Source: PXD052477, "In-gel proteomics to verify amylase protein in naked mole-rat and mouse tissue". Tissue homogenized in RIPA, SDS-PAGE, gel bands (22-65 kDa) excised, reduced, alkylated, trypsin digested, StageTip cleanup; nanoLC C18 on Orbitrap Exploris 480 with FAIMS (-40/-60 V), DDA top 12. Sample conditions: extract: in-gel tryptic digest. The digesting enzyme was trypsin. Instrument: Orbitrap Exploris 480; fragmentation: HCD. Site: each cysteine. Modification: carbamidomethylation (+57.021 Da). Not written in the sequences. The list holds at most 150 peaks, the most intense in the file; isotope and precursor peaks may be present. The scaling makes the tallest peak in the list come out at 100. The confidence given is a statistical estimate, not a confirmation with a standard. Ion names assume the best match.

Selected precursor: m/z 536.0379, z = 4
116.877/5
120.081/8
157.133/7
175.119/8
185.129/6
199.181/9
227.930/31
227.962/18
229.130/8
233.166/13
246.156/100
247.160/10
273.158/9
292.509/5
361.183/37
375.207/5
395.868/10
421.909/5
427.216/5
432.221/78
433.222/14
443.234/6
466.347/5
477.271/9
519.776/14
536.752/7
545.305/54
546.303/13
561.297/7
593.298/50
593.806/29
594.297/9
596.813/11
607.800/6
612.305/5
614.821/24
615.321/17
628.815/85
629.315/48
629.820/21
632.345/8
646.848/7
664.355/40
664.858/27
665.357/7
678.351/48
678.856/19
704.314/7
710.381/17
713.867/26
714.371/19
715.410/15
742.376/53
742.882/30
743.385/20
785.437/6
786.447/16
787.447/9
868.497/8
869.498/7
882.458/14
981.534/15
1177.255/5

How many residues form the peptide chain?
The peptide has 20 residues.

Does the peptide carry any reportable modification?
Yes. Reportable: oxidation on M10.

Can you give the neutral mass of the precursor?
A neutral mass of 2140.122 Da follows from (m/z − 1.00728) × 4.

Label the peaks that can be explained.
y1 +R	175.119
y2 +A	246.156
y3 +D	361.183
y4 +A	432.221
y5 +L	545.305
y5^2	273.158
y7 +GL	715.410
y8 +A	786.447
b3 +LFN	375.207
b7	882.458
b8 +V	981.534
b9^2 +G	519.776
b10^2 +M[Oxidation]	593.298
b10^3	395.868
b11^2 +A	628.815
b12^2 +V	678.351
b13^2 +A	713.867
b14^2 +G	742.376
y2-NH3	229.130
y9-NH3	868.497
a2	233.166
int(LA-CO)	157.133
int(LA)	185.129
imm(F)	120.081
y2 M+1	247.160
y4 M+1	433.222
y5 M+1	546.303
b11^2 M+1	629.315
b11^2 M+2	629.820
b12^2 M+1	678.856
b13^2 M+1	714.371
b14^2 M+1	742.882
b14^2 M+2	743.385
y8 M+1	787.447
y9-NH3 M+1	869.498

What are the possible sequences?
{"LFNVDRHVGM[Oxidation]AVAGLLADAR": 0.99}

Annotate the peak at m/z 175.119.
The peak at m/z 175.119 is the ion y1, which here means the last residue (R), charge 1+.

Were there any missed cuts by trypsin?
Missed after R6; count 1.

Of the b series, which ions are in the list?
b3, b7, b8, b9, b10, b11, b12, b13 and b14.

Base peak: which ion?
The m/z 246.156 peak is y2, meaning the last 2 residues (AR), charge 1+.